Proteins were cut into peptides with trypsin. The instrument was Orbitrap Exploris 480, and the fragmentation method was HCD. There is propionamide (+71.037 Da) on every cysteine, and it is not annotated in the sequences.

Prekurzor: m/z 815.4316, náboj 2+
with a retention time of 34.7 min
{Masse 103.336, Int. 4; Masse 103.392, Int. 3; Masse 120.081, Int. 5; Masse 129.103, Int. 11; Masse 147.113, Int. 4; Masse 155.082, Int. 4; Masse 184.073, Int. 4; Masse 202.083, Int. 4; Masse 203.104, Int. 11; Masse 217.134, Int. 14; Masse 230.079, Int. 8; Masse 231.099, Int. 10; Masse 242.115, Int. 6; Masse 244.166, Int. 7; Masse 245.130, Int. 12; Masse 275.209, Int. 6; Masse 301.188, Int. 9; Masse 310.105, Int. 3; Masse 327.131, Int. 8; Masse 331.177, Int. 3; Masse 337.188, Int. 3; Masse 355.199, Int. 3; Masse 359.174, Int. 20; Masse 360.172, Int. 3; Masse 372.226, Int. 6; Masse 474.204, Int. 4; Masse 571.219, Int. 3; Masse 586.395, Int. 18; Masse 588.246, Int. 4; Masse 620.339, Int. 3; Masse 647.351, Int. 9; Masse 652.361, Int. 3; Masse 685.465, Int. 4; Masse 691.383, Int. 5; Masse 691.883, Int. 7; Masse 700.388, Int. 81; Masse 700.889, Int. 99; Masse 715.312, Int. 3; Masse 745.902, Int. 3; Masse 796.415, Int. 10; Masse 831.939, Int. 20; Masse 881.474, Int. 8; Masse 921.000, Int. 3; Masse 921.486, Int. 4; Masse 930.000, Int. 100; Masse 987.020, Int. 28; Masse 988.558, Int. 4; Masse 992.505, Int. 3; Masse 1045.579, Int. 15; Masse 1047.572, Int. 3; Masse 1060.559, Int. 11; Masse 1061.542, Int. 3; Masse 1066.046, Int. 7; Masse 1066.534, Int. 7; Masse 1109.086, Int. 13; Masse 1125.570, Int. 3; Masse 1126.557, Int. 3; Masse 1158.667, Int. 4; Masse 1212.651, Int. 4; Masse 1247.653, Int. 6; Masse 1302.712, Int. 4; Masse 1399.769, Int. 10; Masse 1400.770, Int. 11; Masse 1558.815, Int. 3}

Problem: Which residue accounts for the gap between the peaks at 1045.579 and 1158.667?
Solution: The residue matching the gap of 113.088 is leucine or isoleucine (L/I), residue mass 113.084.

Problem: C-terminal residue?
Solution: Lysine (K)

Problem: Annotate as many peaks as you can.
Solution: 147.113 y(1) +K, 275.209 y(2) +K, 586.395 y(5) +PTL, 685.465 y(6) +V, 988.558 y(8) +CE, 1045.579 y(9) +G, 1158.667 y(10) +L, 1302.712 y(12) +GS, 1399.769 y(13) +P, 700.388 y(13)++, 231.099 b(2) +TE, 129.103 y(1)-H2O, 691.383 y(13)-H2O++, 203.104 a(2), 242.115 int(PGS), 355.199 int(PGSL), 474.204 int(LGCE), 691.883 y(13)-H2O++ 13C, 700.889 y(13)++ 13C, 1400.770 y(13) 13C

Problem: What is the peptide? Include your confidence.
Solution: TEPGSLGCEVPTLKK
Reliability: 0.99

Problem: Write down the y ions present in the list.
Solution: y1, y2, y5, y6, y8, y9, y10, y12 and y13.